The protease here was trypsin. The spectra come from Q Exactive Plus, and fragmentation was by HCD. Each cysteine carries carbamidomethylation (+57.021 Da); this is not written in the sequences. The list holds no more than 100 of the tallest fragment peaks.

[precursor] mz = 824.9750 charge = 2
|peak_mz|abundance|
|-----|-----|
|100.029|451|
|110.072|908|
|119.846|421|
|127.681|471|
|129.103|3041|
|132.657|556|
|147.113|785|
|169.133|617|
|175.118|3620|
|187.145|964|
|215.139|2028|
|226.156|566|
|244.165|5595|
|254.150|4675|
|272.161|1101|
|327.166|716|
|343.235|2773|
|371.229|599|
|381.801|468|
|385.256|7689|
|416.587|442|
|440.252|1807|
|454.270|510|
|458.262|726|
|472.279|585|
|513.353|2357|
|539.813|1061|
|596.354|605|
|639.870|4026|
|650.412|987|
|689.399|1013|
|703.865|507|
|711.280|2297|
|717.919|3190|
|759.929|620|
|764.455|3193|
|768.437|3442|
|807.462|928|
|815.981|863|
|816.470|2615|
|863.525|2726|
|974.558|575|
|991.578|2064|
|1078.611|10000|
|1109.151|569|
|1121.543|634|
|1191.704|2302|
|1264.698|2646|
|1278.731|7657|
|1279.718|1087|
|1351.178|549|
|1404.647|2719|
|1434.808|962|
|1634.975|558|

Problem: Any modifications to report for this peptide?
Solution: No, nothing to report.

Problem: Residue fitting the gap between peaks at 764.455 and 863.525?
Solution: Gap of 99.070 observed, consistent with residue mass 99.068 for valine (V).

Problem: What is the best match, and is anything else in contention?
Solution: {"LTGVSISQVNHKPLR": "secure, 99%"}

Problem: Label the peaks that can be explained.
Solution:
imm(H) 110.072
y(1) 175.118
a(2) 187.145
b(2) 215.139
int KP 226.156
a(3) 244.165
b(3)-H2O 254.150
b(3) 272.161
a(4) 343.235
b(4) 371.229
y(3) 385.256
b(5)-H2O 440.252
b(5) 458.262
y(4) 513.353
y(9)^2+ 539.813
y(10)^2+ 596.354
y(11)^2+ 639.870
y(5) 650.412
y(12)^2+ 689.399
y(13)^2+ 717.919
y(14)-NH3^2+ 759.929
y(6) 764.455
y(14)^2+ 768.437
precursor-H2O^2+ 815.981
precursor-NH3^2+ 816.470
y(7) 863.525
y(8)-NH3 974.558
y(8) 991.578
y(9) 1078.611
y(10) 1191.704
b(12) 1264.698
y(11) 1278.731
y(13) 1434.808

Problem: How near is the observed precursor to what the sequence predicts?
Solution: Calculated m/z: 824.9783; error: -4.0 ppm.

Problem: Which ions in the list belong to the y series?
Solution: y1, y3, y4, y5, y6, y7, y8, y9, y10, y11, y12, y13 and y14.

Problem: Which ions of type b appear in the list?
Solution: b2, b3, b4, b5 and b12.

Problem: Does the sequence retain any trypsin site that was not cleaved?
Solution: It has none.